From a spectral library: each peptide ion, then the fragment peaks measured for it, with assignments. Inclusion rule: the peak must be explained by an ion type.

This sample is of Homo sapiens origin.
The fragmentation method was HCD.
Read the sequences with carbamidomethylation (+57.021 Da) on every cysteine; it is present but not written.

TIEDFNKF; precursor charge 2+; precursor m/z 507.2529
mass:120.08 RelativeIntensity:131 ion:imm(F)
mass:166.09 RelativeIntensity:12 ion:y1
mass:187.14 RelativeIntensity:1000 ion:a2
mass:197.13 RelativeIntensity:13 ion:b2-H2O
mass:215.14 RelativeIntensity:145 ion:b2
mass:235.11 RelativeIntensity:161 ion:DF-CO internal
mass:243.15 RelativeIntensity:57 ion:NK internal
mass:245.08 RelativeIntensity:28 ion:ED internal
mass:262.12 RelativeIntensity:24 ion:FN internal
mass:263.10 RelativeIntensity:16 ion:DF internal
mass:294.18 RelativeIntensity:102 ion:y2
mass:374.14 RelativeIntensity:16 ion:EDF-H2O internal
mass:392.14 RelativeIntensity:13 ion:EDF internal
mass:408.23 RelativeIntensity:50 ion:y3
mass:538.27 RelativeIntensity:19 ion:y4-NH3
mass:555.29 RelativeIntensity:17 ion:y4
mass:670.32 RelativeIntensity:74 ion:y5
mass:781.36 RelativeIntensity:73 ion:y6-H2O
mass:782.34 RelativeIntensity:53 ion:y6-NH3
mass:799.37 RelativeIntensity:206 ion:y6
Certainty: firm, 99%

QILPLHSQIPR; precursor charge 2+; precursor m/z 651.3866
mass:101.07 RelativeIntensity:68 ion:a1
mass:110.07 RelativeIntensity:182 ion:imm(H)
mass:175.12 RelativeIntensity:68 ion:y1
mass:183.15 RelativeIntensity:80 ion:LP-CO internal
mass:211.14 RelativeIntensity:22 ion:LP internal
mass:214.15 RelativeIntensity:412 ion:a2
mass:224.14 RelativeIntensity:179 ion:b2-H2O
mass:225.12 RelativeIntensity:42 ion:b2-NH3
mass:242.15 RelativeIntensity:378 ion:b2
mass:255.14 RelativeIntensity:22 ion:y2-NH3
mass:272.17 RelativeIntensity:131 ion:y2
mass:337.22 RelativeIntensity:131 ion:b3-H2O
mass:348.20 RelativeIntensity:17 ion:PLH internal
mass:355.24 RelativeIntensity:108 ion:b3
mass:360.20 RelativeIntensity:20 ion:y6-H2O²⁺
mass:369.21 RelativeIntensity:184 ion:y6²⁺
mass:385.26 RelativeIntensity:18 ion:y3
mass:425.75 RelativeIntensity:19 ion:y7²⁺
mass:465.27 RelativeIntensity:51 ion:y8-H2O²⁺
mass:474.27 RelativeIntensity:506 ion:y8²⁺
mass:513.31 RelativeIntensity:51 ion:y4
mass:530.82 RelativeIntensity:176 ion:y9²⁺
mass:600.35 RelativeIntensity:224 ion:y5
mass:642.38 RelativeIntensity:238 ion:prec-H2O²⁺
mass:642.88 RelativeIntensity:451 ion:prec-NH3²⁺
mass:676.37 RelativeIntensity:44 ion:PLHSQI internal
mass:737.41 RelativeIntensity:221 ion:y6
mass:850.49 RelativeIntensity:104 ion:y7
mass:947.54 RelativeIntensity:1000 ion:y8
mass:1060.63 RelativeIntensity:226 ion:y9
Certainty: firm, 99%

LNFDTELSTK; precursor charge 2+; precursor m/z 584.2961
mass:102.06 RelativeIntensity:140 ion:imm(E)
mass:120.08 RelativeIntensity:764 ion:imm(F)
mass:129.10 RelativeIntensity:466 ion:y1-H2O
mass:130.09 RelativeIntensity:258 ion:y1-NH3
mass:147.11 RelativeIntensity:486 ion:y1
mass:200.14 RelativeIntensity:289 ion:a2
mass:211.11 RelativeIntensity:578 ion:b2-NH3
mass:217.08 RelativeIntensity:66 ion:DT internal
mass:228.13 RelativeIntensity:1000 ion:b2
mass:230.15 RelativeIntensity:55 ion:y2-H2O
mass:231.10 RelativeIntensity:125 ion:TE internal
mass:234.12 RelativeIntensity:186 ion:NF-CO internal
mass:248.16 RelativeIntensity:261 ion:y2
mass:262.12 RelativeIntensity:95 ion:NF internal
mass:263.10 RelativeIntensity:114 ion:FD internal
mass:335.19 RelativeIntensity:782 ion:y3
mass:344.18 RelativeIntensity:53 ion:TEL internal
mass:346.13 RelativeIntensity:143 ion:DTE internal
mass:364.15 RelativeIntensity:52 ion:FDT internal
mass:375.20 RelativeIntensity:53 ion:b3
mass:431.21 RelativeIntensity:49 ion:TELS internal
mass:448.28 RelativeIntensity:459 ion:y4
mass:459.21 RelativeIntensity:116 ion:DTEL internal
mass:559.31 RelativeIntensity:54 ion:y5-H2O
mass:577.32 RelativeIntensity:230 ion:y5
mass:678.37 RelativeIntensity:699 ion:y6
mass:775.37 RelativeIntensity:135 ion:y7-H2O
mass:793.39 RelativeIntensity:665 ion:y7
mass:940.46 RelativeIntensity:855 ion:y8
mass:1037.48 RelativeIntensity:159 ion:y9-NH3
mass:1054.50 RelativeIntensity:430 ion:y9
Certainty: firm, 99%

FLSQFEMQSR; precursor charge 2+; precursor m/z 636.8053
mass:101.07 RelativeIntensity:87 ion:imm(Q)
mass:120.08 RelativeIntensity:903 ion:imm(F)
mass:173.13 RelativeIntensity:16 ion:LS-CO internal
mass:175.12 RelativeIntensity:106 ion:y1
mass:183.11 RelativeIntensity:21 ion:LS-H2O internal
mass:198.09 RelativeIntensity:21 ion:SQ-H2O internal
mass:201.12 RelativeIntensity:52 ion:LS internal
mass:216.10 RelativeIntensity:201 ion:SQ internal
mass:233.16 RelativeIntensity:894 ion:a2
mass:261.16 RelativeIntensity:338 ion:b2
mass:262.15 RelativeIntensity:52 ion:y2
mass:277.12 RelativeIntensity:15 ion:FE internal
mass:348.19 RelativeIntensity:64 ion:b3
mass:373.19 RelativeIntensity:18 ion:y3-NH3
mass:390.21 RelativeIntensity:76 ion:y3
mass:454.21 RelativeIntensity:48 ion:y7-H2O²⁺
mass:497.73 RelativeIntensity:20 ion:y8-H2O²⁺
mass:521.25 RelativeIntensity:225 ion:y4
mass:627.80 RelativeIntensity:15 ion:prec-H2O²⁺
mass:650.29 RelativeIntensity:311 ion:y5
mass:797.36 RelativeIntensity:633 ion:y6
mass:908.40 RelativeIntensity:68 ion:y7-NH3
mass:925.42 RelativeIntensity:199 ion:y7
mass:995.43 RelativeIntensity:70 ion:y8-NH3
mass:1012.45 RelativeIntensity:1000 ion:y8
Certainty: firm, 99%